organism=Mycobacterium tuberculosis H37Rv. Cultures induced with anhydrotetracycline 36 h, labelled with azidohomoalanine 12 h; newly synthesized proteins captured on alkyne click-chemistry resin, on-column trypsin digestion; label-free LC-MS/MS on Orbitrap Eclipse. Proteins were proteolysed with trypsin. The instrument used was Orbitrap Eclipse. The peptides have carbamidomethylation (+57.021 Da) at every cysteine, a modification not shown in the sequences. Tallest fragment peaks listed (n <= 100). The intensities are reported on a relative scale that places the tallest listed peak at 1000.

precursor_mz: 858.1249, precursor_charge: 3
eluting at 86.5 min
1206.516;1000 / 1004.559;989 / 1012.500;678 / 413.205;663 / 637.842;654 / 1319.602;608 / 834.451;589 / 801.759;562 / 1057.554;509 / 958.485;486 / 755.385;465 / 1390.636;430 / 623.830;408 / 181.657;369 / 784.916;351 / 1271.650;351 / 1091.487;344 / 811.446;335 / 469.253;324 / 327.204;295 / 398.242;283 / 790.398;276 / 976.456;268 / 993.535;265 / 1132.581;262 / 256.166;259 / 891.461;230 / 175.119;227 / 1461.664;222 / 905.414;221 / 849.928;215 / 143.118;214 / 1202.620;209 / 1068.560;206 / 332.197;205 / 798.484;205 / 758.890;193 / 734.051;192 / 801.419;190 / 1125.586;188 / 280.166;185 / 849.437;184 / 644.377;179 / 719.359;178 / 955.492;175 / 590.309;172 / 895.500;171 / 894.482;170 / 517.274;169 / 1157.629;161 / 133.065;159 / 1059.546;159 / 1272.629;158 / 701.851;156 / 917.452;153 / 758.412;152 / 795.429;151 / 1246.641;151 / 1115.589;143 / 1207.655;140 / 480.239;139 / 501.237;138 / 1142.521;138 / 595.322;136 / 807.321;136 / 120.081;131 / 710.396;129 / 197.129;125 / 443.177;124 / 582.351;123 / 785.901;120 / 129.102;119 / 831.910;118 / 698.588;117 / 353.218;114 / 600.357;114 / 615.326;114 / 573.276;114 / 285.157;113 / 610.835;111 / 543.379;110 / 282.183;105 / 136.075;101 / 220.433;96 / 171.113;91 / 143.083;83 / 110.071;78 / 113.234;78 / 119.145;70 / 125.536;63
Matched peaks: y4 = 332.197; y5 = 469.253; y7 = 710.396; y8 = 811.446; y9 = 958.485; y10 = 1057.554; y12 = 1271.650; y15++ = 784.916; b2 = 171.113; b9 = 834.451; b10 = 891.461; b11 = 1004.559; b16++ = 758.412; y1-H2O = 129.102; y9-CH4SO = 894.482; y12-CH4SO = 1207.655; y21-NH3++ = 1059.546; a2 = 143.118; int PTVD = 413.205; imm H = 110.071
Candidates: {"GIPVATHASGIPTVDVVM[Oxidation]TQLHAGGK": "probable, 90%"}
Mods: oxidation on M18 | Precursor mass error: +1.9 ppm | Bond coverage: 11 of 25 | Protein's organism: Mycobacterium tuberculosis | Measured neutral mass: 2571.353 Da | Stretches of unproven order: G1-I2, P3-S9, P12-V14, D15-V16, Q20-L21, A23-K26